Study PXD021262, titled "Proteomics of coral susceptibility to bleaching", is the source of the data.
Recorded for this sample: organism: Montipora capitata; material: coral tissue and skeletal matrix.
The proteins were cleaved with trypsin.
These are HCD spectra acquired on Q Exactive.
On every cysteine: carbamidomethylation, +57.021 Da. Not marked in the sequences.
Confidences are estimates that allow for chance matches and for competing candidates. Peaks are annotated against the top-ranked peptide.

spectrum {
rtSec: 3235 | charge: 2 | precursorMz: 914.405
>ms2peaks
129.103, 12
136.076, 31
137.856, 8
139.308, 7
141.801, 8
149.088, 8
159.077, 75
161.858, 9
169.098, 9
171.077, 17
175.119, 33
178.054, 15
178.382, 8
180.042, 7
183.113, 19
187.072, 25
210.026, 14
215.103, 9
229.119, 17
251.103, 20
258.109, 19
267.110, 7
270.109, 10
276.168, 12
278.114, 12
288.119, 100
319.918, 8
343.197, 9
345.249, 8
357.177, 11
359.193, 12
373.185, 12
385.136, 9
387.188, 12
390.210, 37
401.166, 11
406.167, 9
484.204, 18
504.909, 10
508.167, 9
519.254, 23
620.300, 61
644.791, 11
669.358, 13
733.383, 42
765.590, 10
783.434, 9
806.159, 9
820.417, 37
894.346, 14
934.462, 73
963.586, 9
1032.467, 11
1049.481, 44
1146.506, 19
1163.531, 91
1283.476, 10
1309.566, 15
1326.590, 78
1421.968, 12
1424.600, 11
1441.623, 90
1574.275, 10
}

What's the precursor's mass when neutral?
1826.795 Da, obtained as 2 × (m/z − 1.00728).

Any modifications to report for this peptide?
Negative.

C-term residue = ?
Arginine, R.

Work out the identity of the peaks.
[(136.076, "immonium Y"), (159.077, "b2"), (175.119, "y1"), (187.072, "internal GE"), (215.103, "internal VD"), (229.119, "internal EV"), (270.109, "b3-H2O"), (276.168, "y2"), (278.114, "internal YN"), (288.119, "b3"), (359.193, "a4"), (373.185, "y3-NH3"), (387.188, "b4"), (390.210, "y3"), (401.166, "internal GEVD"), (484.204, "b5-H2O"), (508.167, "internal DYND"), (519.254, "y4"), (620.300, "y5"), (733.383, "y6"), (820.417, "y7"), (894.346, "b8"), (934.462, "y8"), (1032.467, "y9-NH3"), (1049.481, "y9"), (1146.506, "y10-NH3"), (1163.531, "y10"), (1309.566, "b12"), (1326.590, "y11"), (1424.600, "y12-NH3"), (1441.623, "y12")]

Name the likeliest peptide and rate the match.
TGEVDYNDNSITENTR
Conf.: 0.99

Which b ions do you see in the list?
b2, b3, b4, b8 and b12.